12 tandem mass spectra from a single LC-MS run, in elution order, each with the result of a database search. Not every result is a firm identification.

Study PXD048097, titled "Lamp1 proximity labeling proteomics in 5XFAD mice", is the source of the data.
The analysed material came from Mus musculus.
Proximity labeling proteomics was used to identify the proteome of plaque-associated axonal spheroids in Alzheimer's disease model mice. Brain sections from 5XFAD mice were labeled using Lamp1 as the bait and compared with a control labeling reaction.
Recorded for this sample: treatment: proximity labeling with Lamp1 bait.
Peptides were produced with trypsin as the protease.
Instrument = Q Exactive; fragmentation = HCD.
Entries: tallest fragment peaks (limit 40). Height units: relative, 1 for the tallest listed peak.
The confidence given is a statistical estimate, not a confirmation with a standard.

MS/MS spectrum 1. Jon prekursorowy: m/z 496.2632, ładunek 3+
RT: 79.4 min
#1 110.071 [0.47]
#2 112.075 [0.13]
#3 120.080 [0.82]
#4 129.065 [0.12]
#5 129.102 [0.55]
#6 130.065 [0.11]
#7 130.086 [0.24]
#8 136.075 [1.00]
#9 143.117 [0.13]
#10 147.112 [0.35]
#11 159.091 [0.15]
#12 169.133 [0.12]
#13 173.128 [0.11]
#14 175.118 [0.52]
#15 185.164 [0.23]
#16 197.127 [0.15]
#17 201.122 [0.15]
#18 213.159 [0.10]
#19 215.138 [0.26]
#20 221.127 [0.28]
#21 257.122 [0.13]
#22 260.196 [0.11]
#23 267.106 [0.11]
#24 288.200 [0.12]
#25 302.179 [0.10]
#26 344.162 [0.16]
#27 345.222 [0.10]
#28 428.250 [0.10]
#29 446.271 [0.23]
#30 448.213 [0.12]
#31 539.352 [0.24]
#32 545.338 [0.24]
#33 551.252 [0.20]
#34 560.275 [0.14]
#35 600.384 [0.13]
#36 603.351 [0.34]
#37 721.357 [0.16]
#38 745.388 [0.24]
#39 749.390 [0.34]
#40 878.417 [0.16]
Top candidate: EHAGK[+27.9949]IGYPVM[+15.9949]IK
Confidence: fairly confident
Modified residues: formylation on K5 and oxidation on M11; Backbone bonds with an ion: 6 of 12
Ions assigned: y1+ (147.112), y2+ (260.196), y5+ (603.351), y5++ (302.179), b2+ (267.106), b5+ (551.252), b7+ (721.357), y1-H2O+ (129.102), y1-NH3+ (130.086), y5-CH4SO+ (539.352), y6-NH3+ (749.390), int PVM[+15.9949] (344.162), immonium H (110.071), immonium Y (136.075)

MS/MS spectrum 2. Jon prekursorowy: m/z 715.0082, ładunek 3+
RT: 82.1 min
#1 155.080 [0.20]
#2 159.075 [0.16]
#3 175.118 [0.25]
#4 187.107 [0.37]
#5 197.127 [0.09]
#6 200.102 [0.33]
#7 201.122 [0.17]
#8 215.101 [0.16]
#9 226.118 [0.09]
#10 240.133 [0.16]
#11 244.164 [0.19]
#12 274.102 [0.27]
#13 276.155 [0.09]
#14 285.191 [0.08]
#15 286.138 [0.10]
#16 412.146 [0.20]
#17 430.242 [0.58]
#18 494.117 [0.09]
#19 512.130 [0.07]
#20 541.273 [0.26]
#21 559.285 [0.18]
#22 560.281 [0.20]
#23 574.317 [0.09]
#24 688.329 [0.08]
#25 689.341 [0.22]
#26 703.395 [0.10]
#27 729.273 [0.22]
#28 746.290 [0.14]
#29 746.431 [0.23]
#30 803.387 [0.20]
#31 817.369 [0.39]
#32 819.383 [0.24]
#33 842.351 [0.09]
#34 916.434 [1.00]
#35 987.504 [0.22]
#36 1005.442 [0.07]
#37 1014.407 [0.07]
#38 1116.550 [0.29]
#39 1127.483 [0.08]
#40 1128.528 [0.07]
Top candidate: DVAPPM[+15.9949]EEEIVPGNDTTSPK selected as M+1
Confidence: fairly confident
Modified residues: oxidation on M6; Backbone bonds with an ion: 7 of 19
Ions assigned: y2+ (244.164), y8+ (819.383), y9+ (916.434), b2+ (215.101), b3+ (286.138), b9+ (1014.407), b10+ (1127.483), a2+ (187.107), int PPM[+15.9949]EEE (729.273)

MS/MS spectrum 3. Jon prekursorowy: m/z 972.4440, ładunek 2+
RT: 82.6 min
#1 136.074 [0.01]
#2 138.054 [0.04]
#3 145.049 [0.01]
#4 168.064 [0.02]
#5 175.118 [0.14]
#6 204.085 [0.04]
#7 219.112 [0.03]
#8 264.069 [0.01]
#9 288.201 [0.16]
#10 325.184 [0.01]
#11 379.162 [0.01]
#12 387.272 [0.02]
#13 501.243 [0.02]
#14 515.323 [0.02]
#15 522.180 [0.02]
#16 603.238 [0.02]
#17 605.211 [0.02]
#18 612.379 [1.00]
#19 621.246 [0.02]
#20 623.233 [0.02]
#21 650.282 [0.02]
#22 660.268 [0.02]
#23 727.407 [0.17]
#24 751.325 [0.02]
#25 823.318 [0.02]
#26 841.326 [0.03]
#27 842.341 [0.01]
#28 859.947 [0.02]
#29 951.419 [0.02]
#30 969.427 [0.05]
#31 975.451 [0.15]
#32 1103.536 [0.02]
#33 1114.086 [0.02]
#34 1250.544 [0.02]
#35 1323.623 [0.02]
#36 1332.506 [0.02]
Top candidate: FATDGEGYKPC[+47.9847]DPQVIR
Confidence: fairly confident
Modified residues: trioxidation on C11; Backbone bonds with an ion: 10 of 16
Ions assigned: y1+ (175.118), y2+ (288.201), y3+ (387.272), y4+ (515.323), y5+ (612.379), y6+ (727.407), y8+ (975.451), y9+ (1103.536), y11+ (1323.623), b2+ (219.112), b6+ (621.246), b8+ (841.326), b9+ (969.427), b12+ (1332.506), b6-H2O+ (603.238), b7-H2O+ (660.268), b8-H2O+ (823.318), b9-H2O+ (951.419), int PQV (325.184), immonium Y (136.074)

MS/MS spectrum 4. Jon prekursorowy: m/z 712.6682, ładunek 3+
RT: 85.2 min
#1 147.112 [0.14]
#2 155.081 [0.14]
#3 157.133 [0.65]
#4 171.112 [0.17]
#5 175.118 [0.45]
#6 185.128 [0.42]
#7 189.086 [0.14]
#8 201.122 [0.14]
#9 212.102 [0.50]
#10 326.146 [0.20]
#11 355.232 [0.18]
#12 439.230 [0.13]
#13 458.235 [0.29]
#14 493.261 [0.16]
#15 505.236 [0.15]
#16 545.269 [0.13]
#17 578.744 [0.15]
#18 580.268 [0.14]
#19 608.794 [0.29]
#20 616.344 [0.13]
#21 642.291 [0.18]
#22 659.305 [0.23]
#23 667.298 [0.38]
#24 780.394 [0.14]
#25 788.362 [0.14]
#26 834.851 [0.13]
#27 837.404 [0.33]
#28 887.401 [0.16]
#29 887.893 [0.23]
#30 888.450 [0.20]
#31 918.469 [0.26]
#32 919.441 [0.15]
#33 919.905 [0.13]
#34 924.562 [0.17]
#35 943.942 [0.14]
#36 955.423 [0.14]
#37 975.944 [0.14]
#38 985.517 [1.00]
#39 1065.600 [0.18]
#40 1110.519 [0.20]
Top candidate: AIIGLYN[+0.9840]YAHEM[+15.9949]THGASDR
Confidence: tentative
Alternative assignments: AIIGLYNYAHEM[+15.9949]THGASDR selected as M+1 (doubtful)
A deamidated peptide is hard to tell from a heavier isotope of the unmodified one.
Ions assigned (best match): y1+ (175.118), y5+ (505.236), y6+ (642.291), y10++ (578.744), y14++ (834.851), y16++ (919.905), b2+ (185.128), b4+ (355.232), y9-CH4SO+ (955.423), y16-CH4SO++ (887.893), a2+ (157.133)

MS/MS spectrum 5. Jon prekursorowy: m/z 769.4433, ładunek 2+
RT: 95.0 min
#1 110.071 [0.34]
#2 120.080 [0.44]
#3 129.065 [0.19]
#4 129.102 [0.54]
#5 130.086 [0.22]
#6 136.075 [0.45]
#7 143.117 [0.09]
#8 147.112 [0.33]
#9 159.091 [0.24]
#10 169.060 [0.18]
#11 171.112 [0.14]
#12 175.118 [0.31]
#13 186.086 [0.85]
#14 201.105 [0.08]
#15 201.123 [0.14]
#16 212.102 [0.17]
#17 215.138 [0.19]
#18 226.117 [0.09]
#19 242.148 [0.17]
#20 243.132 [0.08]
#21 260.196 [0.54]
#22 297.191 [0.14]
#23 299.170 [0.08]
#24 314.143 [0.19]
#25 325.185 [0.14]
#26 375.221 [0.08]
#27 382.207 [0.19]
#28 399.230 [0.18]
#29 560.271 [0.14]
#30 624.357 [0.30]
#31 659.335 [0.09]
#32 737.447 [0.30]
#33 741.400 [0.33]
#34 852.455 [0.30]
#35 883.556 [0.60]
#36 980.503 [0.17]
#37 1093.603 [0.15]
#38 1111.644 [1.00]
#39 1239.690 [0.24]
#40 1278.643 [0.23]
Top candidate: GQIGAPMPGK[+14.0157]VIDIK
Confidence: leaning
Ions assigned: y1+ (147.112), y2+ (260.196), y3+ (375.221), y8+ (883.556), y10+ (1111.644), b2+ (186.086), b3+ (299.170), y1-H2O+ (129.102), y1-NH3+ (130.086), b2-NH3+ (169.060), int GAP (226.117), int IGA (242.148), int PGK[+14.0157] (297.191)

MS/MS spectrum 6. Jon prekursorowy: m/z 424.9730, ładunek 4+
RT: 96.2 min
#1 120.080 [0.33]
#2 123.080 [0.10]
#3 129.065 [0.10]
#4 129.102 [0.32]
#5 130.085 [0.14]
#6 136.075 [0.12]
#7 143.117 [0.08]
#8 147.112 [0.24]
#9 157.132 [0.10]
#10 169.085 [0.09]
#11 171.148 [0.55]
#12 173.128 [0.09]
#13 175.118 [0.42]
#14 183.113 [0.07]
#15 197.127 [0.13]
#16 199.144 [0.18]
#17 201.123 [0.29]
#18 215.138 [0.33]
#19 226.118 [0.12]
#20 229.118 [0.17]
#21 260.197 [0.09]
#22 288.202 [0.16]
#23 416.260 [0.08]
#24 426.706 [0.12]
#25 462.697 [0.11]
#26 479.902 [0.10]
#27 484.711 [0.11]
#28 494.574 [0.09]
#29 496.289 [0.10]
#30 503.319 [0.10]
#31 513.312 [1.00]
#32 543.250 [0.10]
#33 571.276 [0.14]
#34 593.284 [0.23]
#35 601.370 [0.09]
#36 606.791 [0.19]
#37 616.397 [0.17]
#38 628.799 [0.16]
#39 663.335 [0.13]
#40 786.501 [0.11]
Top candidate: VVEIAPATHLDPQLR with a calcium ion in place of two protons (+37.947 Da) (unlocalised)
Confidence: fairly confident
Ions assigned: y1+ (175.118), y2+ (288.202), y3+ (416.260), y4+ (513.312), y10++ (593.284), y11++ (628.799), b2+ (199.144), y4-NH3+ (496.289), a2+ (171.148)

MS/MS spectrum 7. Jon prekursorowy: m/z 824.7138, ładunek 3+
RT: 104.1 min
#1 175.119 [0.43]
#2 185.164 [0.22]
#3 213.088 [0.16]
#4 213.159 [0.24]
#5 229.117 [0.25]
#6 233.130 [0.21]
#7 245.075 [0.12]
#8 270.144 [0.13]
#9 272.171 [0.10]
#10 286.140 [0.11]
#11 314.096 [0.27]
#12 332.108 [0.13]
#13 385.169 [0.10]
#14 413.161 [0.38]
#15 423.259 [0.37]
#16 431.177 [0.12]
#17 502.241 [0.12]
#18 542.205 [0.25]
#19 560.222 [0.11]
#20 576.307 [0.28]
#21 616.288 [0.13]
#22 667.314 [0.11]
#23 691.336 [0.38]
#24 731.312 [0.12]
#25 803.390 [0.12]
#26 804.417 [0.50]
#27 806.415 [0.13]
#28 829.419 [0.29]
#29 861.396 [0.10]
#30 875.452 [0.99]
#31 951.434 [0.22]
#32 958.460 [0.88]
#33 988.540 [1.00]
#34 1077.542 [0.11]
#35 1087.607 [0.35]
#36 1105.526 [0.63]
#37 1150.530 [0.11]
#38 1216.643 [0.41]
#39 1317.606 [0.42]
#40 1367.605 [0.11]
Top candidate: LRFPAEDEFPDLSSHN[+0.9840]NHM[+15.9949]AK
Confidence: leaning
Alternative assignments: LRFPAEDEFPDLSSHNN[+0.9840]HM[+15.9949]AK (doubtful)
The doubt is over which residue is modified.
Ions assigned (best match): y4+ (502.241), y5+ (616.288), y6+ (731.312), y12+ (1367.605), b7+ (829.419), b8+ (958.460), b9+ (1105.526), b11+ (1317.606), y6-CH4SO+ (667.314), int PAEDE (542.205)

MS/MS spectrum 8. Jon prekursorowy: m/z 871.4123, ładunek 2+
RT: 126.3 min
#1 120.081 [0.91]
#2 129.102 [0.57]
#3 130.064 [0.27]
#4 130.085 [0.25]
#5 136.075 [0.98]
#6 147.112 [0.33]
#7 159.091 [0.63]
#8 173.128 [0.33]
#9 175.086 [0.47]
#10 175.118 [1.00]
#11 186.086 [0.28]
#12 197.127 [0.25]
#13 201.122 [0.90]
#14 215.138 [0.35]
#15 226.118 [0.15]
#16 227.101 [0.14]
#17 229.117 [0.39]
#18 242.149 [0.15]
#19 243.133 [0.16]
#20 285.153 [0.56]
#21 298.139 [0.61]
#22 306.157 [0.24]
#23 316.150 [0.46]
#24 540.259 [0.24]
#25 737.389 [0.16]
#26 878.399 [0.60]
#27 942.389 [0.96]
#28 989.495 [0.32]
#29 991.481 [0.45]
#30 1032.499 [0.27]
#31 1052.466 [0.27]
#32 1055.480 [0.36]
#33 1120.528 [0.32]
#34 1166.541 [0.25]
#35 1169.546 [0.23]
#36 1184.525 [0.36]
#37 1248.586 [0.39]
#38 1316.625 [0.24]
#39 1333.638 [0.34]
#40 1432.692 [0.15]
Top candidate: DLSLQEISAEDM[+15.9949]AFR selected as M+1
Confidence: confident
Modified residues: oxidation on M12; Backbone bonds with an ion: 7 of 14
Ions assigned: y1+ (175.118), y4+ (540.259), y8+ (942.389), y9+ (1055.480), y10+ (1184.525), b2+ (229.117), b3+ (316.150), y8-CH4SO+ (878.399), y9-CH4SO+ (991.481), y10-CH4SO+ (1120.528), y11-CH4SO+ (1248.586), b3-H2O+ (298.139), a2+ (201.122), immonium F (120.081)

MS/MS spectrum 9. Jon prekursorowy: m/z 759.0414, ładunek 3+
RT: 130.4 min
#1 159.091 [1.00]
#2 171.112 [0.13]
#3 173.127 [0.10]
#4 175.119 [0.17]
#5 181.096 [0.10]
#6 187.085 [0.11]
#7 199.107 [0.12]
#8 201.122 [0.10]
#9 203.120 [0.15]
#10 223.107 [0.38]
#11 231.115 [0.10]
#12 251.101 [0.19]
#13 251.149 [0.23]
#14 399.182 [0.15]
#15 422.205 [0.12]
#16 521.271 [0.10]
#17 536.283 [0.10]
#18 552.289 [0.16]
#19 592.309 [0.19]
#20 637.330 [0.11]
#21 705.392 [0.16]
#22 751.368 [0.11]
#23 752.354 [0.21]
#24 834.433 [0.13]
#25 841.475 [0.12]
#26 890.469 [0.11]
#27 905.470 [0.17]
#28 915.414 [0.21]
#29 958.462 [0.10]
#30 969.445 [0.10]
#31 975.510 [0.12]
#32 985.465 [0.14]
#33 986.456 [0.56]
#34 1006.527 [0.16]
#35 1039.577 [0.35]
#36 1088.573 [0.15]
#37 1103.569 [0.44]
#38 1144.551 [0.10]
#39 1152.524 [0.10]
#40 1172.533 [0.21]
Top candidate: HLLGDTN[+0.9840]YAWPTAEIAVM[+15.9949]GAK
Confidence: confident
Modified residues: deamidation on N7 and oxidation on M18; Backbone bonds with an ion: 14 of 20
Ions assigned: y4+ (422.205), y5+ (521.271), y6+ (592.309), y7+ (705.392), y8+ (834.433), y9+ (905.470), y10+ (1006.527), y11+ (1103.569), y11++ (552.289), b2+ (251.149), b5+ (536.283), b6+ (637.330), b7+ (752.354), b8+ (915.414), b9+ (986.456), b10+ (1172.533), y2-NH3+ (201.122), y9-CH4SO+ (841.475), y11-CH4SO+ (1039.577), a9+ (958.462), int LG (171.112), int PT-H2O (181.096), int PT (199.107), immonium W (159.091)

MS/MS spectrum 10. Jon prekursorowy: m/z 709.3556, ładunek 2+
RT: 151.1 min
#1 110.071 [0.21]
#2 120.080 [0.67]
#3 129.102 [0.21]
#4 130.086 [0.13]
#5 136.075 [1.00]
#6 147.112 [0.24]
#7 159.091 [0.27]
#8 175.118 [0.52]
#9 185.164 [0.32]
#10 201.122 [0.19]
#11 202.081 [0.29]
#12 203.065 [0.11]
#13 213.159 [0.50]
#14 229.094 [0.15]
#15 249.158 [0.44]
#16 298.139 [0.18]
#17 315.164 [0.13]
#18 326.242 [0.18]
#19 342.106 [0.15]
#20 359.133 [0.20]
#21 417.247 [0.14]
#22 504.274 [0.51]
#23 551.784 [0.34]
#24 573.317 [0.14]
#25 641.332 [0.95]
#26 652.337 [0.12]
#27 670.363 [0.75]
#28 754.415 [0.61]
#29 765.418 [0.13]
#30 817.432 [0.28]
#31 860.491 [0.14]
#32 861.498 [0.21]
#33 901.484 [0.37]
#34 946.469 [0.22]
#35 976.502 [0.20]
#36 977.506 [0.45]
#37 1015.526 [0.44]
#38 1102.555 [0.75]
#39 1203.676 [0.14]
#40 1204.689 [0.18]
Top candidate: N[+0.9840]SISNFLHSLER
Confidence: fairly confident
Modified residues: deamidation on N1; Backbone bonds with an ion: 9 of 11
Ions assigned: y1+ (175.118), y3+ (417.247), y4+ (504.274), y5+ (641.332), y6+ (754.415), y7+ (901.484), y8+ (1015.526), y9+ (1102.555), y9++ (551.784), b2+ (203.065), b3-H2O+ (298.139), int SI (201.122), int SN (202.081), int ISN (315.164), immonium H (110.071), immonium F (120.080)

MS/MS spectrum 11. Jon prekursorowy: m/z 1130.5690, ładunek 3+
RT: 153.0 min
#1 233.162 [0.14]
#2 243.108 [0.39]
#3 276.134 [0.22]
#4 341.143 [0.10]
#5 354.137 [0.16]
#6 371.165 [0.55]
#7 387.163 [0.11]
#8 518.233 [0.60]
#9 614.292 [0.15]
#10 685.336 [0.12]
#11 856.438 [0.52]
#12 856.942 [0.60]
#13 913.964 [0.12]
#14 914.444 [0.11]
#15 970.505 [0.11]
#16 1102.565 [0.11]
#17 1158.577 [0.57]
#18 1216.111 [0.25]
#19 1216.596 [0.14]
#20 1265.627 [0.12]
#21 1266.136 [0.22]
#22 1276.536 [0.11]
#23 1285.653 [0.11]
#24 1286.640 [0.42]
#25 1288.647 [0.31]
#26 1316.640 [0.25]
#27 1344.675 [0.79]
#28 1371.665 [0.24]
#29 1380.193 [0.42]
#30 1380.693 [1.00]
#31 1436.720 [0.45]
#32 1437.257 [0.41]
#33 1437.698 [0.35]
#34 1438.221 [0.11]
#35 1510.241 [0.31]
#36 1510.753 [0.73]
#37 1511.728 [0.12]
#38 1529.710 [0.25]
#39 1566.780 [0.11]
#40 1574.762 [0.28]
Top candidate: NQQFLAGTVDTQFIDENPELFQLRPAQNR
Confidence: fairly confident
Modified residues: none; Backbone bonds with an ion: 11 of 28
Ions assigned: y14++ (856.438), y15++ (913.964), y16++ (970.505), y19++ (1158.577), y20++ (1216.111), y21++ (1265.627), y23++ (1344.675), y24++ (1380.193), y25++ (1436.720), y26++ (1510.241), b2+ (243.108), b3+ (371.165), b4+ (518.233), y24-NH3++ (1371.665), b3-NH3+ (354.137), b5-NH3+ (614.292), b6-NH3+ (685.336), int QF (276.134), int ENP (341.143), y14++ iso1 (856.942), y21++ iso1 (1266.136), y24++ iso1 (1380.693), y26++ iso1 (1510.753)

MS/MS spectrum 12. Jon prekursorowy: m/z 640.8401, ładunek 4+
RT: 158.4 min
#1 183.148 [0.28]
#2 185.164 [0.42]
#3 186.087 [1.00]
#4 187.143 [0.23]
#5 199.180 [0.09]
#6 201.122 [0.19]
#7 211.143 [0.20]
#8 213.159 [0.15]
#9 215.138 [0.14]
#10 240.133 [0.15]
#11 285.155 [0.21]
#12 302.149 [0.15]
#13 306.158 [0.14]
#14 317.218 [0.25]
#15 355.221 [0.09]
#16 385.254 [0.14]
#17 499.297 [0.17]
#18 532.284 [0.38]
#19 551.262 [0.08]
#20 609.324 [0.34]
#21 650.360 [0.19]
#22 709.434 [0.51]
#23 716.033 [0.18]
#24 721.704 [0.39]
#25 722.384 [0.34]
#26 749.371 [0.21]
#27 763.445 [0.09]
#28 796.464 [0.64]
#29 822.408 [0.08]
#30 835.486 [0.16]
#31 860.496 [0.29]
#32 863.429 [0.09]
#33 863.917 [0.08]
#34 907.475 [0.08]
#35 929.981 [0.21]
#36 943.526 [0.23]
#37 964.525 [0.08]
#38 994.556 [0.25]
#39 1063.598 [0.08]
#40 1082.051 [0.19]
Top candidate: GQVLPAHTLLNTVDVELIYEGIK + a potassium ion in place of a proton (+37.956 Da) (site open)
Confidence: tentative
Ions assigned: y3+ (317.218), y5+ (609.324), y7+ (835.486), y8+ (964.525), y9+ (1063.598), y14++ (822.408), y19++ (1082.051), y19+++ (721.704), b2+ (186.087), b3+ (285.155), b14++ (749.371), b16++ (863.429)